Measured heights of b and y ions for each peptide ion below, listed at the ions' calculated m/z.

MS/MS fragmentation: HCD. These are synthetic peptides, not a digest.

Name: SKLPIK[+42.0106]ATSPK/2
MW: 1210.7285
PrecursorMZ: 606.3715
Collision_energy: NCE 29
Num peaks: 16
147.113 2 y1
216.134 34 b2
244.166 4 y2
270.181 10 b5^2+
329.218 32 b3
331.198 2 y3
432.245 2 y4
442.266 19 y8^2+
498.808 12 y9^2+
503.282 4 y5
562.856 2 y10^2+
673.388 5 y6
786.472 3 y7
883.525 100 y8
968.578 2 b9
996.609 26 y9

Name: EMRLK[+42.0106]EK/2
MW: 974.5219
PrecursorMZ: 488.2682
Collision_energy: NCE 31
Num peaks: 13
147.113 62 y1
261.090 1 b2
276.155 54 y2
350.694 5 b5^2+
358.227 2 y5^2+
417.191 18 b3
423.747 100 y6^2+
446.261 18 y3
530.276 14 b4
559.345 17 y4
700.381 65 b5
715.446 14 y5
829.424 85 b6

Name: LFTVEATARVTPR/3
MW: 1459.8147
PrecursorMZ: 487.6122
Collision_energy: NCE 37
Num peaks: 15
175.119 11 y1
261.160 9 b2
272.172 7 y2
350.217 2 y6^2+
362.207 2 b3
373.219 3 y3
400.741 2 y7^2+
436.259 24 y8^2+
472.288 5 y4
500.780 27 y9^2+
550.315 26 y10^2+
600.838 100 y11^2+
674.373 27 y12^2+
800.474 2 y7
1000.553 2 y9

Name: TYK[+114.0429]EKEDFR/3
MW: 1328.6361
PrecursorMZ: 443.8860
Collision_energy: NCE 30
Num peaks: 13
175.119 8 y1
219.111 6 y3^2+
265.118 5 b2
322.187 100 y2
347.680 1 y5^2+
382.701 1 b5^2+
437.214 16 y3
533.270 91 y7^2+
566.257 19 y4
578.269 1 b8^2+
614.801 52 y8^2+
694.352 2 y5
823.394 4 y6

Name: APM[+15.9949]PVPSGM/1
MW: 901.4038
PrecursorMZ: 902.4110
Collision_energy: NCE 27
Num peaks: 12
169.097 2 b2
294.112 1 y3
316.133 11 b3
391.165 58 y4
490.233 2 y5
512.254 100 b5
587.286 41 y6
609.307 1 b6
696.339 4 b7
734.321 7 y7
753.360 3 b8
831.374 6 y8

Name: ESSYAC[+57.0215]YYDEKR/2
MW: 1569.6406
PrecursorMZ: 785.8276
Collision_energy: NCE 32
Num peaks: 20
175.119 21 y1
217.082 7 b2
303.214 25 y2
304.114 11 b3
432.257 25 y3
467.177 2 b4
517.224 14 y7^2+
538.214 3 b5
547.283 21 y4
552.743 15 y8^2+
634.274 13 y9^2+
677.790 13 y10^2+
698.245 1 b6
710.347 46 y5
721.306 7 y11^2+
873.410 64 y6
1033.441 100 y7
1104.478 97 y8
1267.541 21 y9
1354.573 17 y10